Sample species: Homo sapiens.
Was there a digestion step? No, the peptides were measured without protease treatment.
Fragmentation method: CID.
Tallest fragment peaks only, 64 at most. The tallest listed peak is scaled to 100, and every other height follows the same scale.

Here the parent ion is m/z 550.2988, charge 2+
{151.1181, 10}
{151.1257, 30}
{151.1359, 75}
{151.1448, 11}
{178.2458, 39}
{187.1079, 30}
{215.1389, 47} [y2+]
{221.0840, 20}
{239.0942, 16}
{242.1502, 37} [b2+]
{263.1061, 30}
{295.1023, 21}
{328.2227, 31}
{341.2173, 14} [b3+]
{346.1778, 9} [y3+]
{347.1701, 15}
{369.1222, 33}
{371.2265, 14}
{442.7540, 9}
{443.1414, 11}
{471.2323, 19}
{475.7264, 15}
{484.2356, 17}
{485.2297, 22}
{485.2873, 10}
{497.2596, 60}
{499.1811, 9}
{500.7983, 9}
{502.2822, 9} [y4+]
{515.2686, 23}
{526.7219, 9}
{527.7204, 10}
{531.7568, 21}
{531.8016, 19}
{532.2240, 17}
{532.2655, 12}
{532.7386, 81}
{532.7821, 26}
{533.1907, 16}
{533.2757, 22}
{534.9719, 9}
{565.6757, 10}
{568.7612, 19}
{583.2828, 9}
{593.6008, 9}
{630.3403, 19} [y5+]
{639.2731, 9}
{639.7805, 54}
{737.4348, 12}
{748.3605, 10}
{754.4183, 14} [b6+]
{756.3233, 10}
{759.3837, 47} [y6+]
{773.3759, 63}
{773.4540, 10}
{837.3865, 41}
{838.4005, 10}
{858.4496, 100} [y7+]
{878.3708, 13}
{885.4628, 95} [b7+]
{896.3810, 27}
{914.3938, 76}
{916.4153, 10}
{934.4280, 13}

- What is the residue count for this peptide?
  Its length is 9 residues.

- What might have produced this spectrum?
  1. LQVEQRMPV (firm, 99%)

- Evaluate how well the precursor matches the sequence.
  A theoretical m/z of 550.3001 puts the error at -2.3 ppm.

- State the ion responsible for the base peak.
  m/z 858.4496 is identified as y7+, representing the last 7 residues (VEQRMPV), charge 1+.

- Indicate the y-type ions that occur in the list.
  y2, y3, y4, y5, y6 and y7.

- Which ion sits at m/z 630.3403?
  The m/z 630.3403 peak is y5+, meaning the last 5 residues (QRMPV), charge 1+.